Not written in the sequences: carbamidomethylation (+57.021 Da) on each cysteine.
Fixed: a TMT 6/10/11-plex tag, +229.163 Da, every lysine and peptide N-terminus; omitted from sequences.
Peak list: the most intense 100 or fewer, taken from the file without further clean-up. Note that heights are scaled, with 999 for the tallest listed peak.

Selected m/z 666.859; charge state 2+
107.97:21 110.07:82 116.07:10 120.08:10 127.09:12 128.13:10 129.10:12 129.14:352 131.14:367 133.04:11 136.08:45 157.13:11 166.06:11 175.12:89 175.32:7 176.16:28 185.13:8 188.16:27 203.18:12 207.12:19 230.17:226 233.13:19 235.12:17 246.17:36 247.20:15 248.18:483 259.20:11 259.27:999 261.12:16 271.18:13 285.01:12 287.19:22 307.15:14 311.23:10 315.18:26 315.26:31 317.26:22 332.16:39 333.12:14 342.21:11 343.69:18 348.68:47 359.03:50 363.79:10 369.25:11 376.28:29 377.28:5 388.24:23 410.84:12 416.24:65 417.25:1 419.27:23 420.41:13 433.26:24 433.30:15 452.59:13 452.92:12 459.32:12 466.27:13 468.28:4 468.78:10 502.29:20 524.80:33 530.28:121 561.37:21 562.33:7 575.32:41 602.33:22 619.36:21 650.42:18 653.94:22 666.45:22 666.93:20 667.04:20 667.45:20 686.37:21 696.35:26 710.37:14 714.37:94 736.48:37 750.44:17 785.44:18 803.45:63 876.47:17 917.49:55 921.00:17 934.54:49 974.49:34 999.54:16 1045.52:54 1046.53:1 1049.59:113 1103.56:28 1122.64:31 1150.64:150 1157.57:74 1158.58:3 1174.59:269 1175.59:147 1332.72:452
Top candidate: GENPSPYAIR (99%)
Chemical formula: C56[13C]4H94N15[15N]O18
Monoisotopic mass: 1331.7037 Da
Bond coverage: 7 of 9
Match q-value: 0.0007
Protein match: Spore germination lipase LipC (lipC, P42969)
Location: 123-132
Residues the ladder does not order: P4-S5, P6-Y7
Labelled peaks: 128.13 -> tag reporter, 129.14 -> tag reporter, 131.14 -> tag reporter, 136.08 -> immonium Y, 175.12 -> y1, 230.17 -> intact tag, 259.20 -> a1, 271.18 -> y2-NH3, 287.19 -> b1, 342.21 -> y3-NH3, 388.24 -> a2, 416.24 -> b2, 502.29 -> a3, 530.28 -> b3, 602.33 -> y5-NH3, 619.36 -> y5, 686.37 -> a5, 696.35 -> b5-H2O, 714.37 -> b5, 785.44 -> y7-H2O, 803.45 -> y7, 917.49 -> y8, 974.49 -> b7, 1045.52 -> b8, 1046.53 -> b8 isotope, 1332.72 -> precursor

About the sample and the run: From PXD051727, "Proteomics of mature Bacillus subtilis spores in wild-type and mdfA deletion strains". This one is from Bacillus subtilis PY79. Conditions of this sample: strain: PY79; material: mature spores; extract: high pH reversed-phase peptide fraction; fraction: 7. Proteins were subjected to digestion with trypsin. Instrument = Orbitrap Fusion.